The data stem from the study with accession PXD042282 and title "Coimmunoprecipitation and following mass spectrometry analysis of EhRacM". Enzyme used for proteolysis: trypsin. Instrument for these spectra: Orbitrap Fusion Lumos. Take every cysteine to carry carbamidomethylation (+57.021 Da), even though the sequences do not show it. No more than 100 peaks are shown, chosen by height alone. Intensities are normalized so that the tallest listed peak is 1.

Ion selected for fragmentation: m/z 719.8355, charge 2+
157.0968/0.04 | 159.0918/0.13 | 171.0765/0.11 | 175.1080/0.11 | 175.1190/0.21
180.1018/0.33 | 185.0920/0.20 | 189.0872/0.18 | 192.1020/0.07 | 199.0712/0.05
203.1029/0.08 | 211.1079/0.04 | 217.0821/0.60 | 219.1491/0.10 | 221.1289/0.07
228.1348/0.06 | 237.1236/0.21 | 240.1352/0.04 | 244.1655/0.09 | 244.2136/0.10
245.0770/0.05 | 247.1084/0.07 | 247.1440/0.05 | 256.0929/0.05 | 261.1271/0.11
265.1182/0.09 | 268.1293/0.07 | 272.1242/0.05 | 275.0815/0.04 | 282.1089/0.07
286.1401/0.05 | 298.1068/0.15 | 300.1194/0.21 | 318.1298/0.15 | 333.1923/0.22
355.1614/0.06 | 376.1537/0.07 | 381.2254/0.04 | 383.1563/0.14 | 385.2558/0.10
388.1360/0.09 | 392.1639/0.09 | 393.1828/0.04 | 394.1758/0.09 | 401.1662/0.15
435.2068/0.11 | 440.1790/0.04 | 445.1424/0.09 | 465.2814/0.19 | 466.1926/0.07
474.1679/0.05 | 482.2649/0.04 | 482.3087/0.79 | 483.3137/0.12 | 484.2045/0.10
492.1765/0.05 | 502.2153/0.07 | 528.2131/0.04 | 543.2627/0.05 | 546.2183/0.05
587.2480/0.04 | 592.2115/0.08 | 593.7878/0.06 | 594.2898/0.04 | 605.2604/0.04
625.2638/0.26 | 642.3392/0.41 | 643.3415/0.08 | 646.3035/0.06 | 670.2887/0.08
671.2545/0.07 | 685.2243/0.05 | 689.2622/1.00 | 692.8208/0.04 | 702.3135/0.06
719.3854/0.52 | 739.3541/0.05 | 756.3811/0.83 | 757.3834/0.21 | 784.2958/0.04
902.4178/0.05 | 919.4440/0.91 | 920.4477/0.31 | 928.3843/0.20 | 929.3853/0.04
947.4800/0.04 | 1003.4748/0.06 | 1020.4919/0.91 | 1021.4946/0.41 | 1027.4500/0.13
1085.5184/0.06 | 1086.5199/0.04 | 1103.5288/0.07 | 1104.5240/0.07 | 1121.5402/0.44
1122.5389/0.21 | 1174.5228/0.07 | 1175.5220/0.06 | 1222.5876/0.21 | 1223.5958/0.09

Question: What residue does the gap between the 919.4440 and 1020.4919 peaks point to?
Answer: The peaks are 101.0479 apart, matching threonine (T) with residue mass 101.0477.

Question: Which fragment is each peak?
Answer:
- int. TT-28, 175.1080
- y1, 175.1190
- int. TT-18, 185.0920
- a2, 189.0872
- b2-18, 199.0712
- int. TT, 203.1029
- b2, 217.0821
- int. TY-28, 237.1236
- int. TY-18, 247.1084
- int. TY, 265.1182
- int. NC, 275.0815
- b3-18, 300.1194
- b3, 318.1298
- y3, 385.2558
- b4-18, 401.1662
- y4-17, 465.2814
- y4, 482.3087
- y4 isotope, 483.3137
- b5-18, 502.2153
- y5, 642.3392
- y5 isotope, 643.3415
- y6-17, 739.3541
- y6, 756.3811
- y6 isotope, 757.3834
- y7-17, 902.4178
- y7, 919.4440
- y7 isotope, 920.4477
- y8-17, 1003.4748
- y8, 1020.4919
- y8 isotope, 1021.4946
- y9-18, 1103.5288
- y9-18 isotope, 1104.5240
- y9, 1121.5402
- y9 isotope, 1122.5389
- y10, 1222.5876
- y10 isotope, 1223.5958

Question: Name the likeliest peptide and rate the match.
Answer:
#1 TDTTTYNCPPIR (99%)

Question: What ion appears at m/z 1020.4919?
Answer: It is y8 at m/z 1020.4919: the last 8 residues (TYNCPPIR), charge 1+.

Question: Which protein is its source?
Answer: Serine-threonine-isoleucine rich protein, putative (EHI_012330, C4LTM6), residues 1982 to 1993; the same sequence is also encoded elsewhere (other genes: 2).